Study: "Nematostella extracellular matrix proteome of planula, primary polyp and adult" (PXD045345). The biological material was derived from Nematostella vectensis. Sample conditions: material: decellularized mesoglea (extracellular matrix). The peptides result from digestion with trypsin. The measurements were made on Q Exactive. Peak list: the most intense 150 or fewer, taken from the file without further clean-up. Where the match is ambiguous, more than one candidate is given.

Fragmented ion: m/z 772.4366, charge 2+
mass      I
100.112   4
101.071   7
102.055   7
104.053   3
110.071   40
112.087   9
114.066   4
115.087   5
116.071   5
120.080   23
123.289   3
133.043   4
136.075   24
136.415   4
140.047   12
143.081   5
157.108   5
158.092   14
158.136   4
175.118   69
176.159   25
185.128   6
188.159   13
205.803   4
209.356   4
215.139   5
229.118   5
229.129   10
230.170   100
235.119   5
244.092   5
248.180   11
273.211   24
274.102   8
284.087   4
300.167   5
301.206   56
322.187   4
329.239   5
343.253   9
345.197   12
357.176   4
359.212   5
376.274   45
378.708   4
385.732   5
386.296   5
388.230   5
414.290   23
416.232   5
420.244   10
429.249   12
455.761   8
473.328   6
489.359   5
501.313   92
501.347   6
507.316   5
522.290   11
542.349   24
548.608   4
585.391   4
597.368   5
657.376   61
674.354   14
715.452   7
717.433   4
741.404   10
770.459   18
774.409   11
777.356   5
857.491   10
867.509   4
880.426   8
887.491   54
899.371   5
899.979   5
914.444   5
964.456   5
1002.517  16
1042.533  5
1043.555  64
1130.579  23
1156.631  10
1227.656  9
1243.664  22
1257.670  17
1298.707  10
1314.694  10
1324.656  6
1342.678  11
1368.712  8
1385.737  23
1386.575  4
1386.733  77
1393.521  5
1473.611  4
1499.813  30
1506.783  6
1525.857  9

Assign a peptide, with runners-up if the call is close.
(tmt)-ALQDLSADLAAAR
Confidence: near certain

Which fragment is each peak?
230.170	whole tag
501.313	y5
175.118	y1
1043.555	b8
657.376	b4
301.206	b1
887.491	y9
542.349	b3
273.211	a1
1130.579	y11
414.290	b2
1243.664	y12
770.459	b5
1002.517	y10
158.092	y1-NH3
774.409	y8
229.129	y2-NH3
1298.707	b11
1156.631	b9
857.491	b6
112.087	Imm-R-NH3
274.102	SAD internal
101.071	Imm-Q
185.128	LA internal
388.230	y4
115.087	AA-CO internal
300.167	y3-NH3
157.108	y1-H2O
143.081	AA internal
229.118	DL internal
244.092	QD internal
386.296	a2
357.176	LQD internal

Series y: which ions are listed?
y1, y4, y5, y8, y9, y10, y11 and y12.

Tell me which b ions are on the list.
b1, b2, b3, b4, b5, b6, b8, b9 and b11.

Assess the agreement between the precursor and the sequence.
Compared with the calculated m/z (772.4357), the error amounts to +1.2 ppm.